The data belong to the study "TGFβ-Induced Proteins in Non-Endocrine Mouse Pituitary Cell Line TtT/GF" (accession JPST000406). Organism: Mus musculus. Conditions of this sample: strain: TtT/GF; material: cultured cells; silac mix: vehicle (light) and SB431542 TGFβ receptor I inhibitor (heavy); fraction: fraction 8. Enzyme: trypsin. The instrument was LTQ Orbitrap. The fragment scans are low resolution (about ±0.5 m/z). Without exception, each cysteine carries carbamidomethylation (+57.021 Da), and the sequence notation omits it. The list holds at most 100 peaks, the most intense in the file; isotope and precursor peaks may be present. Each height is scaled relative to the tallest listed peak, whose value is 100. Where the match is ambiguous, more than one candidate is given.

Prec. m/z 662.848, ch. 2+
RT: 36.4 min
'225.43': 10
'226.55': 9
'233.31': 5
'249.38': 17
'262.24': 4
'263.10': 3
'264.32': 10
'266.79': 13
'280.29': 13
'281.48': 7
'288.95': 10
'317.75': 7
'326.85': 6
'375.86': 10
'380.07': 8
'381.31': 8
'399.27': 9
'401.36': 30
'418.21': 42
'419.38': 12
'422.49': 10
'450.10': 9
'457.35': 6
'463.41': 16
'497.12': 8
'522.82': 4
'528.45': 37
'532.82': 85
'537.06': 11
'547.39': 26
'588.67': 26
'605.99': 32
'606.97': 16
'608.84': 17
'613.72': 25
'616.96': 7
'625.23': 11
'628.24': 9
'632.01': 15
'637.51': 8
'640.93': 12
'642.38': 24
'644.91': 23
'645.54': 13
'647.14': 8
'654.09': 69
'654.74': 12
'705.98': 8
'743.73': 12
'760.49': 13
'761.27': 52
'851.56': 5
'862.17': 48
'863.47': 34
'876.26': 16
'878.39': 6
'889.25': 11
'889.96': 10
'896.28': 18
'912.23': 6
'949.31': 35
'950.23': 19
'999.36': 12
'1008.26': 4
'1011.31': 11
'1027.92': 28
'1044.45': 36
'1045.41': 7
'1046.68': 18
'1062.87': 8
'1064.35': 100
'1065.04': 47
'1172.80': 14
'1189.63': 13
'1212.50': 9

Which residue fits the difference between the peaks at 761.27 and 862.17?
Gap 100.90: threonine (T), residue mass 101.05.

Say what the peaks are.
y3 at 418.21; y4 at 547.39; y6 at 761.27; y7 at 862.17; y8 at 949.31; y9 at 1064.35; y9^2 at 532.82; y10^2 at 605.99; b3 at 375.86; b9 at 1044.45; b9^2 at 522.82; b6-H2O at 647.14; b8-H2O at 889.25; precursor-H2O^2 at 654.09; y3 M+1 at 419.38; y8 M+1 at 950.23; b9 M+1 at 1045.41

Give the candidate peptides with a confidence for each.
* LFDSTTLEHQK(+6.02): 99%